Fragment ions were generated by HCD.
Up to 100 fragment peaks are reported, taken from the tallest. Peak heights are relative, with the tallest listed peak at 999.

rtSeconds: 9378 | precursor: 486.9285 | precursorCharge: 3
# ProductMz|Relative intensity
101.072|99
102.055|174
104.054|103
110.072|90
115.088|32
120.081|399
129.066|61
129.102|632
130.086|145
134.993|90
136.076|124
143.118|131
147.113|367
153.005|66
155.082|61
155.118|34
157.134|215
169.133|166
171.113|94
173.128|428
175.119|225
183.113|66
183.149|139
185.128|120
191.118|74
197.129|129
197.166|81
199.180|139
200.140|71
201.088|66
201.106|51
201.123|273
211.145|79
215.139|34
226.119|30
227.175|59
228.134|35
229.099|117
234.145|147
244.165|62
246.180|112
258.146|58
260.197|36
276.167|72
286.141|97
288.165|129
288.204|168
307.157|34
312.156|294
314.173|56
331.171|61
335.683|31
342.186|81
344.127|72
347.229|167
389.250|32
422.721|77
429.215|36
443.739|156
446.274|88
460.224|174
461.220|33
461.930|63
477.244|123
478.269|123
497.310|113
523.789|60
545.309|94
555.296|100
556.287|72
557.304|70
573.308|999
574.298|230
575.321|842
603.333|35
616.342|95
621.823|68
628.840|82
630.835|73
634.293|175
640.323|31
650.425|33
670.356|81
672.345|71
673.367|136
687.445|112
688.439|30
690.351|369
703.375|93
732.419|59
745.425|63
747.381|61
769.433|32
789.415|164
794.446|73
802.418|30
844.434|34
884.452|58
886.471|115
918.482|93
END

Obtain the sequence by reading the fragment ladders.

The precursor, m/z 486.9285 with charge state 3+, has neutral mass 1457.764 Da.

y series read C-terminus first; origin at water plus a proton (19.018):
y1 147.113: +128.095 = K
y2 234.145: +87.032 = S
y3 347.229: +113.084 = L/I
y4 478.269: +131.040 = M
y5 575.321: +97.052 = P
y6 690.351: +115.030 = D
y7 789.415: +99.064 = V
y8 886.471: +97.056 = P
Subtracting the last y ion from MH+: 572.30 = an unresolved gap

b ladder (N-terminus first), start = proton (1.007):
b(n) 460.224: +459.217 = an unresolved gap
b(n) 573.308: +113.084 = L/I
b(n) 670.356: +97.048 = P
b(n) 769.433: +99.077 = V
b(n) 884.452: +115.019 = D

Putting the steps together: [459.217 Da]LPVDPMLSK. This is not a full sequence. L is written for L/I.

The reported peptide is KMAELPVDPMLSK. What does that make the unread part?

- KMAE: calculated 459.215, observed 459.217
Its calculated mass is 1457.762 Da, and the precursor gives 1457.764.

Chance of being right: 98%
Fragment assignments: {"102.055": "imm. E", "104.054": "imm. M", "129.102": "y1-H2O", "130.086": "y1-NH3", "147.113": "y1", "234.145": "y2", "288.165": "y5++", "312.156": "int(PVD)", "314.173": "int(AEL)", "335.683": "b6++", "342.186": "int(PML)", "344.127": "int(DPM)", "347.229": "y3", "429.215": "int(PMLS)", "443.739": "y8++", "460.224": "b4", "478.269": "y4", "545.309": "a5", "555.296": "b5-H2O", "556.287": "b5-NH3", "573.308": "b5", "575.321": "y5", "670.356": "b6", "672.345": "y6-H2O", "690.351": "y6", "769.433": "b7", "789.415": "y7", "884.452": "b8", "886.471": "y8"}